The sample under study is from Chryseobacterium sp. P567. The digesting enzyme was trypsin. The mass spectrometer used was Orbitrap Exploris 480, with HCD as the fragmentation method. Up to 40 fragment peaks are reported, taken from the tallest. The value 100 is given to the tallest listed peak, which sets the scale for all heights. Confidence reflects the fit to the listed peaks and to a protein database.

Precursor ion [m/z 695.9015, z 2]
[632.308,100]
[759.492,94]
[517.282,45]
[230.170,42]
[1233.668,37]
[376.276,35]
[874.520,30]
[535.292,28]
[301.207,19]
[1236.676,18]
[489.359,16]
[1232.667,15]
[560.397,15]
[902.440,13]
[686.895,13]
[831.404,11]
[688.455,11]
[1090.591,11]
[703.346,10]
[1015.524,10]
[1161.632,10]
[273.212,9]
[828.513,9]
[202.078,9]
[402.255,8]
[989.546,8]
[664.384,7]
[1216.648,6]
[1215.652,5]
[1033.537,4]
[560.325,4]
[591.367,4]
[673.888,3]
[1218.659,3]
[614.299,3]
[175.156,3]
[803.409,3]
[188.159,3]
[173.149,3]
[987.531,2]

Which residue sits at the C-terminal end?
K, lysine.

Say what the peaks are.
mz,ion
376.276,y1 +K(tmt)
489.359,y2 +L
560.397,y3 +A
688.455,y4 +Q
759.492,y5 +A
874.520,y6 +N(deam)
989.546,y7 +D
1090.591,y8 +T
301.207,b1 +(tmt)-A
402.255,b2 +T
517.282,b3 +D
632.308,b4 +N(deam)
703.346,b5 +A
831.404,b6 +Q
902.440,b7 +A
1015.524,b8 +L
614.299,b4-H2O
273.212,a1
803.409,a6
987.531,a8
686.895,parent-H2O²⁺
230.170,tag ion

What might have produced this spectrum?
(tmt)-ATDN(deam)AQALK(tmt), almost certain, 99%

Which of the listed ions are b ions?
b1, b2, b3, b4, b5, b6, b7 and b8.

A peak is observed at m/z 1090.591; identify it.
Peak m/z 1090.591 -> y8: the last 8 residues (TDNAQALK), charge 1+.

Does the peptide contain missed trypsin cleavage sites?
There are none.